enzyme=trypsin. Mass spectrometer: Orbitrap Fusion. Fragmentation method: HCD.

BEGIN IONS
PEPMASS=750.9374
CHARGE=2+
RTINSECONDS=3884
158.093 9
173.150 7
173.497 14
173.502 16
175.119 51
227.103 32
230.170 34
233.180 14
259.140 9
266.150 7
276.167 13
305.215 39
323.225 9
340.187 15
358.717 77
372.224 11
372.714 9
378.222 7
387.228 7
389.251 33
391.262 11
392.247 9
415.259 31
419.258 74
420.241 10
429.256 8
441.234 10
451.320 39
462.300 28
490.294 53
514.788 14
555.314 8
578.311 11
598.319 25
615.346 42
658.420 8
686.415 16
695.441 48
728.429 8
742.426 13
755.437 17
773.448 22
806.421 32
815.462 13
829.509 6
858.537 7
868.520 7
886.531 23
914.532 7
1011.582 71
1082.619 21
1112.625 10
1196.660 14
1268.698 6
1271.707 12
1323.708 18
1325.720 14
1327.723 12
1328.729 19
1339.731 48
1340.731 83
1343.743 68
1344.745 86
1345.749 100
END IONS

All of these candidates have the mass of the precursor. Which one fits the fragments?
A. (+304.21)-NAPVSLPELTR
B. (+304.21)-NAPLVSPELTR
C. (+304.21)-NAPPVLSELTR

Best fit: A
Compare the matched b and y ions: 15 for A, 11 for B and 9 for C.

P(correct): 99%
Assignments: 419.258 = b1+; 1011.582 = y9+; 490.294 = b2+; 175.119 = y1+; 615.346 = y5+; 305.215 = whole tag; 389.251 = y3+; 462.300 = a2+; 598.319 = y5-NH3+; 886.531 = b6+; 773.448 = b5+; 1082.619 = y10+; 755.437 = b5-H2O+; 686.415 = b4+; 340.187 = internal LPE; 742.426 = p-NH3++; 276.167 = y2+; 815.462 = y7+; 372.224 = y3-NH3+; 391.262 = a1+; 1112.625 = b8+; 441.234 = internal PELT; 158.093 = y1-NH3+; 259.140 = y2-NH3+; 728.429 = y6+; 658.420 = a4+; 858.537 = a6+; 868.520 = b6-H2O+; 914.532 = y8+